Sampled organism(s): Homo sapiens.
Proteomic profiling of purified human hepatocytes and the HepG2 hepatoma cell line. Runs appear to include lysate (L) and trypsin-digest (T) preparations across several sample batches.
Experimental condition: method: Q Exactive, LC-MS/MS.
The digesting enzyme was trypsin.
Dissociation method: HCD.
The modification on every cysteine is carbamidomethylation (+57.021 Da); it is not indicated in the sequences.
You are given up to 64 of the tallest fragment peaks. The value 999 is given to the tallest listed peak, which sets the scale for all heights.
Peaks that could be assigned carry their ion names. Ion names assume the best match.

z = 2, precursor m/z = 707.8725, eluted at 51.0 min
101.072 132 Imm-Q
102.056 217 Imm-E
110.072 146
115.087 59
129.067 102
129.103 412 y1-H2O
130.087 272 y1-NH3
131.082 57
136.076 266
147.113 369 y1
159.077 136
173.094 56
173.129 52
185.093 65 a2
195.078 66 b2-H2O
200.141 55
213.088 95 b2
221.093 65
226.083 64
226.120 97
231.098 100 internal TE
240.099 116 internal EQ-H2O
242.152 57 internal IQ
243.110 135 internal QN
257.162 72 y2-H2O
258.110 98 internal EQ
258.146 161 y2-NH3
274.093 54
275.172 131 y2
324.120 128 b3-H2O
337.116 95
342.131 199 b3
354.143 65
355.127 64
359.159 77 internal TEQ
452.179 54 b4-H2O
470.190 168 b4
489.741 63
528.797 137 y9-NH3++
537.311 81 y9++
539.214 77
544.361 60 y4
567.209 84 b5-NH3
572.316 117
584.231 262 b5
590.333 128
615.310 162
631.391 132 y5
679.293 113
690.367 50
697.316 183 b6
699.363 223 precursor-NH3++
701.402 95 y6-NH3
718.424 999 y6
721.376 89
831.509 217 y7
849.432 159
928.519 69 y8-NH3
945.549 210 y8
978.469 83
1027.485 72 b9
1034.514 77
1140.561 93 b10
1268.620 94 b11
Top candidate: (pyro)-QTEQNISSRIQK (0.99)
Mods: cyclisation to pyroglutamate on the N-terminus
Calculated monoisotopic mass: 1413.7212 Da
Precursor error: +6.5 ppm
Residues whose order the peaks leave open: Q1-T2